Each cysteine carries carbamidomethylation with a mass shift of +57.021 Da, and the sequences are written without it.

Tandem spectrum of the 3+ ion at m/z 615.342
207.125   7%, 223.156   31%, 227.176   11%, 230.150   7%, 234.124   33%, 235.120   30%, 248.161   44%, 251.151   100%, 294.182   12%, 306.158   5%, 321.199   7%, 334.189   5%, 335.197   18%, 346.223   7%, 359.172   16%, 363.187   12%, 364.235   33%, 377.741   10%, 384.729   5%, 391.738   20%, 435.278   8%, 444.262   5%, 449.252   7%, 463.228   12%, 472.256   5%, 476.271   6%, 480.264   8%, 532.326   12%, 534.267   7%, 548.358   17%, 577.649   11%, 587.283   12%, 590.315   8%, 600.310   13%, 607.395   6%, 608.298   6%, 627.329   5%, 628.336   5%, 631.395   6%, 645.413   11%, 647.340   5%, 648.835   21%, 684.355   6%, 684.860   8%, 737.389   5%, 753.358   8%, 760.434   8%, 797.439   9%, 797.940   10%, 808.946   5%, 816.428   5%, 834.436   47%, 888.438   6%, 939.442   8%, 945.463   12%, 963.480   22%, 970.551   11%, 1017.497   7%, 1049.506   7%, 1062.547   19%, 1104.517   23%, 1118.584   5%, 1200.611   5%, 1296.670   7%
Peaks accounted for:
207.125	int(PH-CO)
223.156	a2
227.176	int(LL)
230.150	y2-H2O
235.120	int(PH)
248.161	y2
251.151	b2
306.158	int(APH)
334.189	int(PHV)
346.223	b3-H2O
359.172	int(PFN)
363.187	y3
364.235	b3
391.738	b7^2
463.228	int(PHVE)
472.256	int(PFNI)
476.271	y4
548.358	b5
577.649	y15^3
587.283	int(PFNID)
590.315	y5
600.310	y10^2
645.413	b6
648.835	y11^2
684.355	y12^2
684.860	y12^2 iso1
737.389	y6
797.439	y14^2
797.940	y14^2 iso1
816.428	y7-H2O
834.436	y7
945.463	y8-H2O
963.480	y8
1062.547	y9
1296.670	y11
What it could be:
1) LHLLAPHVEPFNIDTK - confident, 99%
Mods: none
Formula: C86H134N22O23
Matched intensity: 70%
Cleavages seen: 14 of 15
Measured neutral mass: 1843.004 Da
Order taken from the database: T15-K16

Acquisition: Sample: Galleria mellonella. Conditions of this sample: material: saliva; time: larva; medium: beeswax. Digestion was done with trypsin. The instrument used was Q Exactive HF.